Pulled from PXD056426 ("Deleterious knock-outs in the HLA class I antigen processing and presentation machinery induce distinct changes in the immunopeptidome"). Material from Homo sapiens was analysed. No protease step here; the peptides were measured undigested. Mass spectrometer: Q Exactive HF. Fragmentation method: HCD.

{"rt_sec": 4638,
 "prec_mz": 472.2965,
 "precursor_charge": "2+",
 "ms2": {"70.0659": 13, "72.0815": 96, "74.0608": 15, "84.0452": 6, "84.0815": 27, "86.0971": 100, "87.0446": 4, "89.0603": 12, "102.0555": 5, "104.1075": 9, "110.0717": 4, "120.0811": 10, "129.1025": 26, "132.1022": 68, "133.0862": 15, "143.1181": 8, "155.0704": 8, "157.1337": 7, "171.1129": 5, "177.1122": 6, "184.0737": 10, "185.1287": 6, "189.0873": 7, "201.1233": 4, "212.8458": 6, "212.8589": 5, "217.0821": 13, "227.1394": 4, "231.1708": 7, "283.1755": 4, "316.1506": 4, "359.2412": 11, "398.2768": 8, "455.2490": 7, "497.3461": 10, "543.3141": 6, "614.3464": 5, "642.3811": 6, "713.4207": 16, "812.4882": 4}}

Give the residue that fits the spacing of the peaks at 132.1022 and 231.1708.
A gap of 99.0686 fits valine (V), residue mass 99.0684.

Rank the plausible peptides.
SEVKVVAVI, probability 99%

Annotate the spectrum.
immonium V 72.0815, immonium E-H2O 84.0452, immonium K-NH3 84.0815, immonium L/I 86.0971, immonium E 102.0555, y1 132.1022, VA-CO internal 143.1181, VA internal 171.1129, a2 189.0873, b2 217.0821, y2 231.1708, b3 316.1506, KVVA internal 398.2768, b5 543.3141, b6 642.3811, b7 713.4207, b8 812.4882

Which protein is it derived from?
Armadillo repeat-containing X-linked protein 5 (ARMCX5, Q6P1M9), residues 122 to 130.

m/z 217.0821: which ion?
m/z 217.0821 = b2; the first 2 residues (SE), charge 1+.

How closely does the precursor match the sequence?
Calculation gives m/z 472.2948, hence an error of +3.7 ppm.

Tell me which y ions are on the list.
y1 and y2.